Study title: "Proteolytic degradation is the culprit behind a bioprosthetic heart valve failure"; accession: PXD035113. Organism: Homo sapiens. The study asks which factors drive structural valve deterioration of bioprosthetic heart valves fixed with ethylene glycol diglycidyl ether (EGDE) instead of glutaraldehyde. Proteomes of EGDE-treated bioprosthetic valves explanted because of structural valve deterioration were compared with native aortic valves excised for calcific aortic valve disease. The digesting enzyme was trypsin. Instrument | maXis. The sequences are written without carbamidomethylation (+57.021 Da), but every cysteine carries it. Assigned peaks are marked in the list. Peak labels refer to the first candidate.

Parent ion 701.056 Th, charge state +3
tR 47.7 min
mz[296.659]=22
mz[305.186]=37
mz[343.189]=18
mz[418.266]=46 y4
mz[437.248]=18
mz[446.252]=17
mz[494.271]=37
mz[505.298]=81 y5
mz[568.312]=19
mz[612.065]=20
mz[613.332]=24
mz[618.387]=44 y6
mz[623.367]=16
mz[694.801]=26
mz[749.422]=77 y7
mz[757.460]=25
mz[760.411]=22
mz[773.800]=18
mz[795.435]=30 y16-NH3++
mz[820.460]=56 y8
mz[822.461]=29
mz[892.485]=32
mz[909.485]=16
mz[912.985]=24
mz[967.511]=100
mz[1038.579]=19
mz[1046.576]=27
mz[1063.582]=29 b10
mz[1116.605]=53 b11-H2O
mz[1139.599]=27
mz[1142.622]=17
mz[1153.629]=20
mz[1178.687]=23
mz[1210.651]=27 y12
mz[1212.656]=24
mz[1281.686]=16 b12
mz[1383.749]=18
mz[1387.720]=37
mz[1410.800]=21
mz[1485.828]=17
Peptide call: IFFSPVSIATAFAMLSLGTK
Confidence: highly likely
PTMs: none
Cleavages seen: 7 of 19
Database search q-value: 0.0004
From protein: Alpha-1-antitrypsin (SERPINA1, P01009)
Taxon: Homo sapiens
Order taken from the database: I1-I8, A9-T10, A11-F12, L17-K20